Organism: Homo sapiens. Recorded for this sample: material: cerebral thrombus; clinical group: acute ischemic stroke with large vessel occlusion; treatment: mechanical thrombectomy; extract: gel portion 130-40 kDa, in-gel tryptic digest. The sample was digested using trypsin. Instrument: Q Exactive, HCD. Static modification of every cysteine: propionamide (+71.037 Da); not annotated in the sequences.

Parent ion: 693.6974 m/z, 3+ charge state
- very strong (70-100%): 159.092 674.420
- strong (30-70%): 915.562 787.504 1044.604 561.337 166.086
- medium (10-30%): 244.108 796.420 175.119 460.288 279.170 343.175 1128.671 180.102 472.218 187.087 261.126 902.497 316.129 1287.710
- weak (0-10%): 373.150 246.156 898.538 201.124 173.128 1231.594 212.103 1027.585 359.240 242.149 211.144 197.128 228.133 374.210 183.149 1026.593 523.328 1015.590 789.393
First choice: LPLAQSADYGTNLQTVQLF (0.90)
Mods: none; Formula: C94H147N23O30; Error: +0.9 ppm; Intensity explained: 13%; Backbone bonds with an ion: 6 of 18; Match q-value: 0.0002; Observed mass: 2078.070 Da; Peptide ends: one end was not made by the enzyme; Order taken from the database: L1-P2, L3-Q5, S6-D8, Y9-N12, L13-Q17
Marked peaks:
* 166.086 = y1
* 183.149 = a2
* 211.144 = b2
* 279.170 = y2
* 523.328 = b5
* 796.420 = b8
* 1231.594 = b12